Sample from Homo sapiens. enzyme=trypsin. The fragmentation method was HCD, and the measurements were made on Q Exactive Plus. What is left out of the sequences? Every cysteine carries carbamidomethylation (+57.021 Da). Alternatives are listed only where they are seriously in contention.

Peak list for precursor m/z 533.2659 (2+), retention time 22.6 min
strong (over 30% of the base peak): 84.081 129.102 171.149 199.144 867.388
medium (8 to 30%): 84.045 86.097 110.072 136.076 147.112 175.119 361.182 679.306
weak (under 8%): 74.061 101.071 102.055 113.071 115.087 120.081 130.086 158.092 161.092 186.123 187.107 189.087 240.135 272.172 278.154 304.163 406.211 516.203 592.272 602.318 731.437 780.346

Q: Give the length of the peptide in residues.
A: 10 residues.

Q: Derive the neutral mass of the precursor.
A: By the relation M = (m/z − 1.00728) × 2, M is 1064.517 Da.

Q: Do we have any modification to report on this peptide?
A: No modifications to list.

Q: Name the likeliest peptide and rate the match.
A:
1. VVSTSGEQMK - near certain

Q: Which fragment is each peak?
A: Imm-T at 74.06; Imm-E-H2O at 84.05; Imm-K-NH3 at 84.08; Imm-Q at 101.07; Imm-E at 102.06; y1-H2O at 129.10; y1-NH3 at 130.09; y1 at 147.11; internal ST-CO at 161.09; a2 at 171.15; internal VS at 187.11; internal ST at 189.09; b2 at 199.14; y2 at 278.15; y3 at 406.21; y5 at 592.27; y6 at 679.31; y7 at 780.35; y8 at 867.39

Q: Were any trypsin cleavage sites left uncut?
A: Missed sites: 0.

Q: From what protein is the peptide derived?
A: DNA-binding protein Ikaros (IKZF1, Q13422), residues 451 to 460.